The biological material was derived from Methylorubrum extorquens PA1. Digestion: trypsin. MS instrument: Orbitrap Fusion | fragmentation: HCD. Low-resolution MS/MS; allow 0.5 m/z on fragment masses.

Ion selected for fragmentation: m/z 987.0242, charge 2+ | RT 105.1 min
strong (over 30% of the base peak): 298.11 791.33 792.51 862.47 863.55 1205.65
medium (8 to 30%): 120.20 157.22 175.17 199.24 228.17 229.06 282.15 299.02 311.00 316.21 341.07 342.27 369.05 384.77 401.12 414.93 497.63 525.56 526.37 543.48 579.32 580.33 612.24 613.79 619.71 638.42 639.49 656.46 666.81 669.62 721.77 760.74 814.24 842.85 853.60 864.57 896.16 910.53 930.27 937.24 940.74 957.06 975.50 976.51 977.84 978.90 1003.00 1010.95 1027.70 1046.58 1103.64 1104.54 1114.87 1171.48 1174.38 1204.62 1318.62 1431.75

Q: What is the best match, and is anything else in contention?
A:
- TTLINLLTGALAPDSGEMR (prob. 99%)

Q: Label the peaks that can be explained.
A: 157.22 -> y1-H2O, 175.17 -> y1 or a2, 298.11 -> b3-H2O, 316.21 -> b3, 526.37 -> b5-NH3, 543.48 -> b5 or y11-H2O 2+, 579.32 -> y5, 638.42 -> b6-H2O, 656.46 -> b6, 791.33 -> y7, 792.51 -> y7 M+1, 853.60 -> b8-NH3, 862.47 -> y8, 863.55 -> y8 M+1, 910.53 -> b9-NH3, 975.50 -> y9, 976.51 -> y9 M+1, 1046.58 -> y10, 1103.64 -> y11, 1204.62 -> y12

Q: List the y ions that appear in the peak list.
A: y5, y7, y8, y9, y10, y11 and y12.

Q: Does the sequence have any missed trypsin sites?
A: No site was missed.

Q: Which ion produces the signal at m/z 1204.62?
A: m/z 1204.62 = y12; the last 12 residues (TGALAPDSGEMR), charge 1+.

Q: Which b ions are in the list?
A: b3 and b6.